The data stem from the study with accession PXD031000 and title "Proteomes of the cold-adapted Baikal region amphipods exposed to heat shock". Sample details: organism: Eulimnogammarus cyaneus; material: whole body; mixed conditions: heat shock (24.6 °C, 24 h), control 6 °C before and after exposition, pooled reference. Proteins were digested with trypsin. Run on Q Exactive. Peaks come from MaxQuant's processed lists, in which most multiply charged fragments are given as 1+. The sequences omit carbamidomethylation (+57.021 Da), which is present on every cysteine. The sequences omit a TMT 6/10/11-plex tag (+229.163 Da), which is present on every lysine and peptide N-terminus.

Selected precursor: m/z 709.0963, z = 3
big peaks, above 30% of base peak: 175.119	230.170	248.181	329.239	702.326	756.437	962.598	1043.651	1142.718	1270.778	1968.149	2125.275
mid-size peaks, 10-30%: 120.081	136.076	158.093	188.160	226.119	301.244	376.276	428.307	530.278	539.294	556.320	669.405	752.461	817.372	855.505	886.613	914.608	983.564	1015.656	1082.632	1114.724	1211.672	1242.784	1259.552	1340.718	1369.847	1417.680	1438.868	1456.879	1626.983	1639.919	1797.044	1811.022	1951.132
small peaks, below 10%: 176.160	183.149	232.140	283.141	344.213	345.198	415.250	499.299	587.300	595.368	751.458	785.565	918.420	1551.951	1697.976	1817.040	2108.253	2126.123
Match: VVKEEVQVSLGPQVR (firm)
Mods: only the fixed ones | Chemical formula: C89[13C]8H167N23[15N]2O27 | Monoisotopic mass: 2124.2672 Da | Precursor mass error: -0.1 ppm | Backbone bonds with an ion: 12 of 14 | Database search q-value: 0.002 | Observed mass: 2124.267 Da
Annotated peaks:
- whole tag, 230.170
- b5, 1043.651
- b7, 1270.778
- precursor, 2125.275
- y1, 175.119
- y7, 756.437
- b6, 1142.718
- b1, 329.239
- b9, 1456.879
- a5, 1015.656
- y8, 855.505
- b4, 914.608
- b9-H2O, 1438.868
- a1, 301.244
- b8, 1369.847
- a7, 1242.784
- y14, 1797.044
- y10, 1082.632
- y5, 556.320
- b11, 1626.983
- int(PQ), 226.119
- b2, 428.307
- y12, 1340.718
- a6, 1114.724
- y9, 983.564
- y5-NH3, 539.294
- a4, 886.613
- y11, 1211.672
- y6, 669.405
- y1-NH3, 158.093
- y4, 499.299
- y13, 1697.976
- b3, 785.565
- int(GPQ), 283.141
- b10-H2O, 1551.951